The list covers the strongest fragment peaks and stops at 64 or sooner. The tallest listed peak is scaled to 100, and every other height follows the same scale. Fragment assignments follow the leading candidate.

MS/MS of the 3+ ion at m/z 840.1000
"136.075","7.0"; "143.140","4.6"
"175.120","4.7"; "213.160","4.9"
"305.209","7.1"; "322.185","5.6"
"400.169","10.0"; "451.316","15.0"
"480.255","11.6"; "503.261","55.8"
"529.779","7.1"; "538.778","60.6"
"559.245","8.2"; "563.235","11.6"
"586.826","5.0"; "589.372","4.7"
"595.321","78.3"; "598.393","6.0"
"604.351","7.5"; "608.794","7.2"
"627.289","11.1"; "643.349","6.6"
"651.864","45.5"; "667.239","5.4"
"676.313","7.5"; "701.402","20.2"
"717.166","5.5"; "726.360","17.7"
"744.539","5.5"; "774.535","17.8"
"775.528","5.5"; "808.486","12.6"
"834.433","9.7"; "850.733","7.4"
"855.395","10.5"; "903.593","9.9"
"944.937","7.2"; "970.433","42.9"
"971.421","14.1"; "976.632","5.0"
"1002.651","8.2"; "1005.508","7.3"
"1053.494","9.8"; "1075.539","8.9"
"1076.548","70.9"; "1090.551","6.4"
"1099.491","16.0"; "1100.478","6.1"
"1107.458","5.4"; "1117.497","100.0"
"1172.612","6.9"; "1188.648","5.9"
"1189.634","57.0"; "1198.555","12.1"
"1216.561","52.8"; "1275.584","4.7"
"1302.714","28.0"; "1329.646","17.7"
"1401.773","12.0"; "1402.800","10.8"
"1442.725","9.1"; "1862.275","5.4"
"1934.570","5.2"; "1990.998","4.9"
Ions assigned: 175.12 (y1 +R), 322.19 (y2 +F), 480.26 (y4 +TG), 627.29 (y5 +M[Oxidation]), 726.36 (y6 +V), 855.40 (y7 +E), 970.43 (y8 +D), 1117.50 (y9 +F), 559.25 (y9^2), 1216.56 (y10 +V), 608.79 (y10^2), 1329.65 (y11 +L), 1442.73 (y12 +L), 604.35 (b3 +[iTRAQ8plex]-DLA), 1005.51 (b7), 1076.55 (b8 +A), 1189.63 (b9 +L), 1302.71 (b10 +L), 1401.77 (b11 +V), 1053.49 (y9-CH4SO), 1099.49 (y9-H2O), 1100.48 (y9-NH3), 1198.56 (y10-H2O), 1172.61 (b9-NH3), 834.43 (precursor-NH3^3), 213.16 (int LV), 305.21 (cleaved tag)
Candidate sequences: {"[iTRAQ8plex]-DLATENGALLVFDEVM[Oxidation]TGFR": "99%"}
Modifications: an iTRAQ 8-plex tag on the N-terminus and oxidation on M16
Monoisotopic mass: 2517.2728 Da
Intensity explained: 52%
Bonds covered: 13 of 19
Precursor neutral mass: 2517.278 Da
Residues the ladder does not order: D1-A3, T4-G7, T17-G18

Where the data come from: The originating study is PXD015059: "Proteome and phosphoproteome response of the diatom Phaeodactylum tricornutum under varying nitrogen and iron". Taxonomy: Phaeodactylum tricornutum. The sample: material: cells. Digest: trypsin. Acquisition was done on LTQ Orbitrap Velos.